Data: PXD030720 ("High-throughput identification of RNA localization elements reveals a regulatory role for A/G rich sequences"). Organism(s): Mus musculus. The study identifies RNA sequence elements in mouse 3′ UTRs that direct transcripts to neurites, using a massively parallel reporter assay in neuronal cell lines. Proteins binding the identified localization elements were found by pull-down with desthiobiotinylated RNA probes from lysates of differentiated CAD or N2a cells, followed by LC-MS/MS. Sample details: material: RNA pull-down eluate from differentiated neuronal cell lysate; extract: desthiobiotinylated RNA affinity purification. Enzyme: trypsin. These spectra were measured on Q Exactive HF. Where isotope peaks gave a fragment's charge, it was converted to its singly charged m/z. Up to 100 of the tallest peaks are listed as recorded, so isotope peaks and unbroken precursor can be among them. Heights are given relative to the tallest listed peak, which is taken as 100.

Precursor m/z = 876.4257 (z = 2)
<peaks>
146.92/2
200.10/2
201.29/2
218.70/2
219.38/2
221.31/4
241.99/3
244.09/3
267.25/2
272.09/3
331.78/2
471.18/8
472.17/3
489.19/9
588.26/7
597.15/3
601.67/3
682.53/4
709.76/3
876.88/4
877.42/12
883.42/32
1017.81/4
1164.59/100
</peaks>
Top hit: SSDQAVPAIPTSNSYSK - low
Neutral mass: 1750.837 Da
Annotated peaks: 883.42 (y8) | 1164.59 (y11) | 489.19 (b5) | 588.26 (b6) | 272.09 (b3-H2O) | 471.18 (b5-H2O) | 472.17 (b5-NH3) | 200.10 (QA internal) | 244.09 (DQ internal)